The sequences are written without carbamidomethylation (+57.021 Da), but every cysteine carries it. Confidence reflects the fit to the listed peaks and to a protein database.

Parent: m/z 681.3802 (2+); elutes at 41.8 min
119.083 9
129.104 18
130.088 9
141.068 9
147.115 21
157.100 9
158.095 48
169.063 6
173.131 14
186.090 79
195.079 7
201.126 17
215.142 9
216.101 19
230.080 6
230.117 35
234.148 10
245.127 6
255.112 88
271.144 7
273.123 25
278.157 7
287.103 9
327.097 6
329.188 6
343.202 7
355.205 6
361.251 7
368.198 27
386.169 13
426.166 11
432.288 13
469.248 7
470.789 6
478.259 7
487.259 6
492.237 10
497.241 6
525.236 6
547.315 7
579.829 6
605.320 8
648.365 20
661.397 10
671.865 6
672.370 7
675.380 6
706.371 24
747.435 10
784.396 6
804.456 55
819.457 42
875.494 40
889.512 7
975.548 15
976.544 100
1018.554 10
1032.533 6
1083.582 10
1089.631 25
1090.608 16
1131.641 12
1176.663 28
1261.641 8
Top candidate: NASITAGVTDATIK
Confidence: almost certain
PTMs: none
Chemical formula: C57H100N16O22
Calculated monoisotopic mass: 1360.7198 Da
Mass error: +19.1 ppm
Share of listed intensity explained: 69%
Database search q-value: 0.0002
Stretches of unproven order: N1-A2, T12-I13
Peak labels:
129.104 → y1-18
130.088 → y1-17
147.115 → y1
157.100 → internal-GV
158.095 → a2
169.063 → b2-17
173.131 → internal-SI-28
186.090 → b2
201.126 → internal-SI
215.142 → internal-IT
230.117 → internal-TAG
245.127 → a3
255.112 → b3-18
273.123 → b3
329.188 → internal-TAGV
343.202 → internal-ITAG
361.251 → y3
368.198 → b4-18
432.288 → y4
469.248 → b5-18
487.259 → b5
547.315 → y5
579.829 → y12-18(2+)
648.365 → y6
672.370 → precursor-18(2+)
747.435 → y7
804.456 → y8
875.494 → y9
976.544 → y10
1089.631 → y11
1176.663 → y12

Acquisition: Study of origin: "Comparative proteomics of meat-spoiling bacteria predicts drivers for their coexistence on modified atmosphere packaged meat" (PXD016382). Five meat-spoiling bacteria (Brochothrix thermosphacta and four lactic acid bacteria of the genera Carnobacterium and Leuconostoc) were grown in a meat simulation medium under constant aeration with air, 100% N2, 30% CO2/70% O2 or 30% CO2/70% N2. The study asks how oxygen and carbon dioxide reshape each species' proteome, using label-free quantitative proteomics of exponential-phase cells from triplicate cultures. Recorded for this sample: material: bacterial cells; medium: meat simulation medium; time: exponential growth phase. Peptides were generated by digestion with trypsin. How were the spectra acquired? On Q Exactive HF-X, using HCD.